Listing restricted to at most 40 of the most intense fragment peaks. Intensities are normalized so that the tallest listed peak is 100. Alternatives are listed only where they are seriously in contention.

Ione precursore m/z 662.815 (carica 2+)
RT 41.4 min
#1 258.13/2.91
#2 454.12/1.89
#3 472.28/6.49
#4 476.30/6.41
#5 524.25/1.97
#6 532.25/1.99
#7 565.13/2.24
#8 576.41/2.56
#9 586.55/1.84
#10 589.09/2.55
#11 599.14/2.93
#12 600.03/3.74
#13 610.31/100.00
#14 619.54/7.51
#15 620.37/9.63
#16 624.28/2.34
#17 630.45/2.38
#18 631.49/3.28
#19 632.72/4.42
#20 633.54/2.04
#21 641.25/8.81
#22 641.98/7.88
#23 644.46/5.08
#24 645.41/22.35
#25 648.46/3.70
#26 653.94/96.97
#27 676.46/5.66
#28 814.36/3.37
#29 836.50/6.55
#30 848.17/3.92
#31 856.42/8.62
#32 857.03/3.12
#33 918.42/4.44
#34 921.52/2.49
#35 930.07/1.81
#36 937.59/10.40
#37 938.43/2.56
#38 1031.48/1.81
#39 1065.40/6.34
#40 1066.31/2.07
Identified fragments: y2-H2O (258.13) | b5-NH3 (472.28) | y4 (476.30) | prec-H2O++ (653.94) | y6 (676.46) | y7 (836.50) | b9-H2O (918.42) | y8 (937.59) | y8 13C (938.43) | b10-H2O (1031.48)
Peptide: QMGATC(+57.02)TVSIEK [confident, 99%]
Modified residues: carbamidomethylation on C6
Molecular formula: C53H93N15O20S2
Theoretical neutral mass: 1323.6163 Da
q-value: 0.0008
From protein: L-threonine 3-dehydrogenase (tdh, O31776)
Observed mass: 1323.615 Da
Stretches of unproven order: Q1-A4, T7-V8, S9-K12

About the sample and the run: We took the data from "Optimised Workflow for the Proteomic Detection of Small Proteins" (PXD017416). The sample material stems from Bacillus subtilis subsp. subtilis str. 168. Recorded for this sample: strain: 168 trp+; material: cells; extract: Lys-C digest; method: LTQ Orbitrap Elite, CID. Fragmentation was carried out by CID. Fragment masses are of low resolution, good to about 0.5 m/z.